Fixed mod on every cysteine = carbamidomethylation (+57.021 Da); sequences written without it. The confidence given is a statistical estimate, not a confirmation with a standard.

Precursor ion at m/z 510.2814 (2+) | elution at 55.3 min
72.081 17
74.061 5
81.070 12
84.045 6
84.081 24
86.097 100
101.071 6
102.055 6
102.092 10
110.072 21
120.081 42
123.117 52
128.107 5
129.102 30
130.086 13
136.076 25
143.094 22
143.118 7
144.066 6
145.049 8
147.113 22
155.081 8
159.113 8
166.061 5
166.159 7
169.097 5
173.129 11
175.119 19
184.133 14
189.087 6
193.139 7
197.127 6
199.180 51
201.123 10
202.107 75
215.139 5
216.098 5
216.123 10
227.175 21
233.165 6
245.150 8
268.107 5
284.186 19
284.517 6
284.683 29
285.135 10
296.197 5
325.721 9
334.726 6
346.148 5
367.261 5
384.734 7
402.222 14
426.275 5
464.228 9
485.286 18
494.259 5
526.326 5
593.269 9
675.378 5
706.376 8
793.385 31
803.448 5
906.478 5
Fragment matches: imm L/I 86.10 | a2 199.18 | y7 793.39 | b2 227.18 | y1 175.12 | y5 593.27 | y4 464.23 | imm E-H2O 84.05 | imm E 102.06 | b3-H2O 296.20 | y8 906.48
Sequence: ILSLEMASR
How sure: 99%
Elemental formula: C43H78N12O14S | Mass error: +0.1 ppm | Intensity explained: 28% | Backbone bonds with an ion: 5 of 8 | Measured neutral mass: 1018.548 Da | Order not fixed by the main ion series: S3-L4, M6-S8

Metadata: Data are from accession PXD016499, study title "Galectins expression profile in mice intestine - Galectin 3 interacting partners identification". The sample was taken from Mus musculus. Experimental condition: strain: C57BL/6; material: jejunum enterocytes. Protease: trypsin. Frag. method: HCD.